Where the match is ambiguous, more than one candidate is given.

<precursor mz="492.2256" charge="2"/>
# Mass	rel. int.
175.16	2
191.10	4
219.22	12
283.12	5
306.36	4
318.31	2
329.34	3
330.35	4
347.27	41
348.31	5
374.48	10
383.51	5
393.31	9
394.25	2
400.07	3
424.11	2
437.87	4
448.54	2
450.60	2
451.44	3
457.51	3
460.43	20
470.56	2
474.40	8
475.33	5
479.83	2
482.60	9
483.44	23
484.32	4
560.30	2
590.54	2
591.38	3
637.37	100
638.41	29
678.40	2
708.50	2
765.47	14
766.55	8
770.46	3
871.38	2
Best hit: M[Oxidation]AQPFSMR [99%]
Theoretical neutral mass: 982.4365 Da; Matched intensity: 75%; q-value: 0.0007; Residues the ladder does not order: M1-A2, P4-F5
Fragment ions: y1+ (175.16), y2+ (306.36), y3+ (393.31), y5+ (637.37), y6+ (765.47), y6++ (383.51), b2+ (219.22), b3+ (347.27), b5+ (591.38), b6+ (678.40), y6-H2O++ (374.48), b3-H2O+ (329.34), b3-NH3+ (330.35), a2+ (191.10), precursor-H2O++ (483.44), y3+ M+1 (394.25), y5+ M+1 (638.41), y6+ M+1 (766.55)

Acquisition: Organisms in this study: Bathymodiolus thermophilus and Bathymodiolus azoricus. The sample: material: gill tissue. Cleavage enzyme: trypsin. Low-resolution MS/MS; allow 0.5 m/z on fragment masses.